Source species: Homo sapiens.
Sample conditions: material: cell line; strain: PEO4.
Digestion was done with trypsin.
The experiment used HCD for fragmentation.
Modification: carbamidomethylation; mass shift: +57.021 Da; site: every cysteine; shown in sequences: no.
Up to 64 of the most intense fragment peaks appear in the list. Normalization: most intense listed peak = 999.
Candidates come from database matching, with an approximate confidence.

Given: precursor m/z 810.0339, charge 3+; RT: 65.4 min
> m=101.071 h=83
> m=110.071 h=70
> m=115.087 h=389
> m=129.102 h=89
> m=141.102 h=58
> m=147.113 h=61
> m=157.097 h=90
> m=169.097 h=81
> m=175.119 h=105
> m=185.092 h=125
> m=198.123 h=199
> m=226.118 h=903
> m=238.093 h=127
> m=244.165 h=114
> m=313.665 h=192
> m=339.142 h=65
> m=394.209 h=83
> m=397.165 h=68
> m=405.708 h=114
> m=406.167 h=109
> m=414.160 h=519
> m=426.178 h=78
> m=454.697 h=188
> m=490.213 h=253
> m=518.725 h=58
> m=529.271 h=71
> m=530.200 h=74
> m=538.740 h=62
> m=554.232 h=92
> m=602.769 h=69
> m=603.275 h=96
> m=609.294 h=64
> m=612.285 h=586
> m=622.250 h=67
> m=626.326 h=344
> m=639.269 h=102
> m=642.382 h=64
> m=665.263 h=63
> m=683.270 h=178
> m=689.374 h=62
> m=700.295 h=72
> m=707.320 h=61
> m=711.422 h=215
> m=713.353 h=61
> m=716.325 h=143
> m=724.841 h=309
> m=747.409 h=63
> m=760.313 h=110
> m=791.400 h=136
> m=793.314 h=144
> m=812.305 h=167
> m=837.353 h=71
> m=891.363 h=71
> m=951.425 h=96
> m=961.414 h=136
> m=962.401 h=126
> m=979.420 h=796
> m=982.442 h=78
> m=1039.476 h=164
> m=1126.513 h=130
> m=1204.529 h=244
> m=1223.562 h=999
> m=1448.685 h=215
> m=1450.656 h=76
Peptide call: GSGHSQEQPAPQPSGGDPSPPQER at M+1
Certainty: very likely
Alternative assignments: none found
PTMs: none
Theoretical neutral mass: 2426.0847 Da
Protein: Caskin-2 (CASKIN2, Q8WXE0)
Position in protein: 707-730
Precursor neutral mass: 2427.080 Da (M+1 peak)
Residues the ladder does not order: G1-H4, G16-D17, P21-E23
Fragment assignments:
101.071: imm(Q)
110.071: imm(H)
141.102: int. PA-CO
157.097: int. PS-CO
169.097: int. PA
175.119: y1
185.092: int. PS
198.123: int. QP-CO
226.118: int. QP
313.665: y5 2+
339.142: b4
394.209: int. QPAP
397.165: b8-H2O 2+
405.708: y7 2+
406.167: b8 2+
414.160: int. PSGGD
426.178: b5
454.697: b9 2+
490.213: b10 2+
529.271: y4
538.740: b11 2+
554.232: b6
602.769: b12 2+
603.275: y12-H2O 2+
609.294: y5-NH3
612.285: y12 2+
626.326: y5
665.263: b7-H2O
683.270: b7
713.353: y6
716.325: y14-NH3 2+
724.841: y14 2+
793.314: b8-H2O
891.363: b9-NH3
951.425: a10
961.414: b10-H2O
962.401: b10-NH3
979.420: b10
982.442: y9
1039.476: y10
1126.513: y11
1204.529: b12
1223.562: y12
1448.685: y14